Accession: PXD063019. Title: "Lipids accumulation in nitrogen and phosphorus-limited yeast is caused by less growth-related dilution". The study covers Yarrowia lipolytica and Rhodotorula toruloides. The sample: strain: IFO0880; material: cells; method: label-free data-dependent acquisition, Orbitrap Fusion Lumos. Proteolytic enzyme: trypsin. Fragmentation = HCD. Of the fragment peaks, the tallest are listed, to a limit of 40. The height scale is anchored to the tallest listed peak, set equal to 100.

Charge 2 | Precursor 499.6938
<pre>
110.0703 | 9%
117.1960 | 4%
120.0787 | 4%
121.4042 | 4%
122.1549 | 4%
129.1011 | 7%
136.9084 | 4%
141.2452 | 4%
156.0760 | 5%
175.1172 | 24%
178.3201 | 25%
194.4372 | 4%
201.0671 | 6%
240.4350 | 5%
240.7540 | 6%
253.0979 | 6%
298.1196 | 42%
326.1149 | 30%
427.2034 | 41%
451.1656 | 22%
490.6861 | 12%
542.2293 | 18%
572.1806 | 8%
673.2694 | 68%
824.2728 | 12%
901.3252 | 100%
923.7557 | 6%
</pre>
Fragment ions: [(175.1172, "y1 +R"), (427.2034, "y3 +HD"), (542.2293, "y4 +D"), (673.2694, "y5 +M"), (901.3252, "y6 +C(nem)"), (451.1656, "y6²⁺"), (326.1149, "b2 +PC(nem)"), (572.1806, "b4 +MD"), (824.2728, "b6 +HD"), (298.1196, "a2"), (490.6861, "precursor-H2O²⁺"), (110.0703, "imm. H")]
Best match: PC(nem)MDHDR (very high, 99%)
Mods: N-ethylmaleimide on C2
Calculated mass: 997.3746 Da
Mass error: -1.5 ppm
Bonds covered: 5 of 6
Peptide ends: one end was not made by the enzyme